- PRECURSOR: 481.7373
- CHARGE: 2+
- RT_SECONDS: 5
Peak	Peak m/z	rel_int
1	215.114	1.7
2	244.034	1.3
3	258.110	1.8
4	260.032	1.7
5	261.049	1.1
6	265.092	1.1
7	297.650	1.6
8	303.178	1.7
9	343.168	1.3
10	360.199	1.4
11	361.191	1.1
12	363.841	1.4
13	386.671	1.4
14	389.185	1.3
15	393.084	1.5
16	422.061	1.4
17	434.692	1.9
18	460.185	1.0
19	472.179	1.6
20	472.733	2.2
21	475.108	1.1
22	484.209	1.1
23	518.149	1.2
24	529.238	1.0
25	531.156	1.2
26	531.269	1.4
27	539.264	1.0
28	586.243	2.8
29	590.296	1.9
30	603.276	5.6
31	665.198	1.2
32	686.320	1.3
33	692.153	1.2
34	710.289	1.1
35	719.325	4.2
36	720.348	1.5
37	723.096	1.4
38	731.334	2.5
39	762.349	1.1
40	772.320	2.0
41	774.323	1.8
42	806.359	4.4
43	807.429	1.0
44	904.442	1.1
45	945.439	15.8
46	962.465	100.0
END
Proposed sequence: RSETEQGR
Estimated confidence: highly likely
Elemental formula: C36H63N15O16
Precursor mass error: +2.4 ppm
Taxon: Caulobacter vibrioides
Precursor neutral mass: 961.460 Da
Labelled peaks: 962.465 p, 603.276 b5, 806.359 y7, 719.325 y6, 586.243 b5-17, 731.334 b6, 472.733 p-18^2, 590.296 y5, 215.114 y2-17, 360.199 y3, 343.168 y3-17

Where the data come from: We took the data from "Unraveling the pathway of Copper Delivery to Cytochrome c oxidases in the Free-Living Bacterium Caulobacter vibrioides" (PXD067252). Organism of origin: Caulobacter vibrioides NA1000. enzyme=trypsin. Note that the instrument was timsTOF Pro.